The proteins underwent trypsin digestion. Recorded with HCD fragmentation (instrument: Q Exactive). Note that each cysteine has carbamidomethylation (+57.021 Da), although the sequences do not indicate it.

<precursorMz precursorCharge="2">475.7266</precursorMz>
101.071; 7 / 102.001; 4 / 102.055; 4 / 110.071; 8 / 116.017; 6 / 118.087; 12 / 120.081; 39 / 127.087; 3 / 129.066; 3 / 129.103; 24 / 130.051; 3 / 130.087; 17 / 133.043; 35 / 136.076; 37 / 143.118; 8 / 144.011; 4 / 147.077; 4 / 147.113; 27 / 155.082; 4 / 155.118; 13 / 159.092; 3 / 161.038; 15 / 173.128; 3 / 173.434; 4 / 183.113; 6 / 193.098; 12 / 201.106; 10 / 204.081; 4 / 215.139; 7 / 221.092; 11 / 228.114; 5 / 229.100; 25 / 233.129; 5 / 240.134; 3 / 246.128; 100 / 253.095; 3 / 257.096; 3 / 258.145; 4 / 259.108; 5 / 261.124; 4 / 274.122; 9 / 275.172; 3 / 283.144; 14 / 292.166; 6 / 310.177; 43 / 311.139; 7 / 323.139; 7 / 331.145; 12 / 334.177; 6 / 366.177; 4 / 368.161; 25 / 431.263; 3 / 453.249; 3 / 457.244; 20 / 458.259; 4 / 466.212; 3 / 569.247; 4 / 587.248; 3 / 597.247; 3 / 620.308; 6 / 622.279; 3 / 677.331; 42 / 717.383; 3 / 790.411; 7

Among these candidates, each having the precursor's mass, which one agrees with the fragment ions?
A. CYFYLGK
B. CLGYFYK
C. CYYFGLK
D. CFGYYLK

Candidate B, CLGYFYK. Counting the matched b and y ions gives 2 for A, 8 for B, 2 for C and 2 for D.

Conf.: firm
Ions assigned: {"Imm-F": 120.081, "y1-H2O": 129.103, "y1-NH3": 130.087, "a1": 133.043, "Imm-Y": 136.076, "y1": 147.113, "internal-GY-CO": 193.098, "internal-GY": 221.092, "a2": 246.128, "b2": 274.122, "internal-YF-CO": 283.144, "y2-H2O": 292.166, "y2": 310.177, "internal-YF": 311.139, "b3": 331.145, "internal-LGY": 334.177, "internal-GYF": 368.161, "y3": 457.244, "y4": 620.308, "y5": 677.331, "y6": 790.411}